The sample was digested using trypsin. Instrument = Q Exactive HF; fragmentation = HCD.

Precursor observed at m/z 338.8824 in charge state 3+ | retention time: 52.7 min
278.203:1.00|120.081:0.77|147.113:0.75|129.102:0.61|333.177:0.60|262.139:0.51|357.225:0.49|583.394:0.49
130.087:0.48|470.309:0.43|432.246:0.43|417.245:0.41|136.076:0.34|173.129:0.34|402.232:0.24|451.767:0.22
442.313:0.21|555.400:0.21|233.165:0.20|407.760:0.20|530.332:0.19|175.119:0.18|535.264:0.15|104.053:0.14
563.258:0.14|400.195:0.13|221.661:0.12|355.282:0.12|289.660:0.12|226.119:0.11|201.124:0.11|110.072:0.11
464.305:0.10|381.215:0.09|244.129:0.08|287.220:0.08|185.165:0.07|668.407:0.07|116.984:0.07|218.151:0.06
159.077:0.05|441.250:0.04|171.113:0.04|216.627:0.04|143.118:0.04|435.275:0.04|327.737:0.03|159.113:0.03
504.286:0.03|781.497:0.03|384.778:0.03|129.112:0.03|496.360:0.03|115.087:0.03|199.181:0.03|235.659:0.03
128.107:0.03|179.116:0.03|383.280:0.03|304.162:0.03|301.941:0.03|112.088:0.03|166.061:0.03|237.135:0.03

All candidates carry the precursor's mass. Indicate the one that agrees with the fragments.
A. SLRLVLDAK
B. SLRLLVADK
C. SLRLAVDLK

SLRLLVADK, choice B.

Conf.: almost certain, 99%
Fragment matches: imm R-NH3 (112.088), y1-H2O (129.102), imm R (129.112), y1-NH3 (130.087), VA-CO internal (143.118), y1 (147.113), VA internal (171.113), a2 (173.129), b3(2+) (179.116), b2 (201.124), y4(2+) (216.627), b4(2+) (235.659), y2-H2O (244.129), y2 (262.139), y3 (333.177), b3 (357.225), y7(2+) (407.760), y4 (432.246), a4 (442.313), y8(2+) (464.305), b4 (470.309), LRLL internal (496.360), a5 (555.400), b5 (583.394)